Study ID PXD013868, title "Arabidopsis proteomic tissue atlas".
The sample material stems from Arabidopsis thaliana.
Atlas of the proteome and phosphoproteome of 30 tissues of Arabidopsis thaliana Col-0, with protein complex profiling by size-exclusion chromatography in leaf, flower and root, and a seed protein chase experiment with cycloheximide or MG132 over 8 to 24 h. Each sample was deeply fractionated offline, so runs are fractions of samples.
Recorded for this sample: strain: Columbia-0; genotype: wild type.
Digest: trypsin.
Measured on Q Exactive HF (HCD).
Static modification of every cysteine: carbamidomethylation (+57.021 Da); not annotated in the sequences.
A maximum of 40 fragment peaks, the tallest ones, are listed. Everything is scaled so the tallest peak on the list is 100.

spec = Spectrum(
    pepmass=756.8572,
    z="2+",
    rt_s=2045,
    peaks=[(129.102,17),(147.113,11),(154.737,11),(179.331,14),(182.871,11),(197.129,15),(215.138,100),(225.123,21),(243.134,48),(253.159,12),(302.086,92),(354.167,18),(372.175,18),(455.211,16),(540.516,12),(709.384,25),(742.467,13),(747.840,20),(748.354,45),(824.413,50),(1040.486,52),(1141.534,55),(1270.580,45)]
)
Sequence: EIETSEDGKTFEK 99%
Modifications: none
Chemical formula: C64H101N15O27
Calculated mass: 1511.6991 Da
Mass error: +0.5 ppm
Interpreted peaks: 215.138 = a2, 1141.534 = y10, 1040.486 = y9, 824.413 = y7, 243.134 = b2, 1270.580 = y11, 709.384 = y6, 225.123 = b2-H2O, 354.167 = b3-H2O, 372.175 = b3, 129.102 = y1-H2O, 455.211 = b4-H2O, 147.113 = y1